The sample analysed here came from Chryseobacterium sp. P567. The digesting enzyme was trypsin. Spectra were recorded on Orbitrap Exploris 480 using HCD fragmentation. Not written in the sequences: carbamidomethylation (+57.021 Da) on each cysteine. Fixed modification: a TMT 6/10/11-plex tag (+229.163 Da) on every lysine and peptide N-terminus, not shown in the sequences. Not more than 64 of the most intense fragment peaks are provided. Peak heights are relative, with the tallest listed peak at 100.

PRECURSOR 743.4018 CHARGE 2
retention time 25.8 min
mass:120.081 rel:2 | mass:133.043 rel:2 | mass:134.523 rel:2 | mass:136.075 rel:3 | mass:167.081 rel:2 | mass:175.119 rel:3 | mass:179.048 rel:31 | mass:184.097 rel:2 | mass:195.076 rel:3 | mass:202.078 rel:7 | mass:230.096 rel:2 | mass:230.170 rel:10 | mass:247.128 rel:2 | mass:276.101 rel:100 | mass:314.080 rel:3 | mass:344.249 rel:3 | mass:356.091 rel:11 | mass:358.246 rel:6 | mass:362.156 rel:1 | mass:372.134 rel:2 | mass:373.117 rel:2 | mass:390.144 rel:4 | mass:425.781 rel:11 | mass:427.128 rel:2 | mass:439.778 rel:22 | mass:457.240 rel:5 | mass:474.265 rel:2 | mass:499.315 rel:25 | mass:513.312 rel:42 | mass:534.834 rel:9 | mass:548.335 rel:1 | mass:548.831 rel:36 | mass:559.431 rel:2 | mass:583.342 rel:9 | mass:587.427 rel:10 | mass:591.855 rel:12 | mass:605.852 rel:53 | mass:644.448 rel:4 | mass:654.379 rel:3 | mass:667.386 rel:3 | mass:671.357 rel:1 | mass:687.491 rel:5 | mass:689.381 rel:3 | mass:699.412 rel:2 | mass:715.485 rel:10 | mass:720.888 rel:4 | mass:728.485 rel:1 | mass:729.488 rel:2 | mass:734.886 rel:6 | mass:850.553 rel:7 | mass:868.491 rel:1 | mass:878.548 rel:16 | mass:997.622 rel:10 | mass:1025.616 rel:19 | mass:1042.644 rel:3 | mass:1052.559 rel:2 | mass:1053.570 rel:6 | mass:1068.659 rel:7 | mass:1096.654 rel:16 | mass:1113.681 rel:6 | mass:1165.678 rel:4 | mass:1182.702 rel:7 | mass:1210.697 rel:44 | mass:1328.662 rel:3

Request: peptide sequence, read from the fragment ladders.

The precursor at m/z 743.4018 with charge 2+ has a neutral mass of 1484.789 Da.

y ladder, starting at 19.018 for water plus a proton, read from the C-terminus:
y1 179.048: +160.030 = C(+57.02)
y2 276.101: +97.053 = P
y3 390.144: +114.043 = N
MH+ - last y ion: 1095.65 = residues not identified by this step

In the b series, reading runs from the N-terminus and begins at a proton (1.007):
b1 587.427: +586.420 = K(+229.16) with the terminal +229.16
b2 644.448: +57.021 = G
b3 715.485: +71.037 = A
b4 878.548: +163.063 = Y
b5 1025.616: +147.068 = F
b6 1096.654: +71.038 = A
b7 1210.697: +114.043 = N
Final b -> MH+ less water: 257.09 = a mass that would fit C(+57.02) + P, or E + Q

The sequence assigned to this spectrum is KGAYFANPC, and its computed mass is 1484.785 Da.

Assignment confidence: very high
Matched peaks: y1+ 179.048, y2+ 276.101, y3+ 390.144, b1+ 587.427, b2+ 644.448, b3+ 715.485, b4+ 878.548, b4++ 439.778, b5+ 1025.616, b5++ 513.312, b6+ 1096.654, b6++ 548.831, b7+ 1210.697, b7++ 605.852, b8++ 654.379, y3-H2O+ 372.134, y3-NH3+ 373.117, a1+ 559.431, a3+ 687.491, a4+ 850.553, a5+ 997.622, a6+ 1068.659, a7+ 1182.702, precursor-NH3++ 734.886, immonium F 120.081, immonium C(cam) 133.043, immonium Y 136.075, whole tag 230.170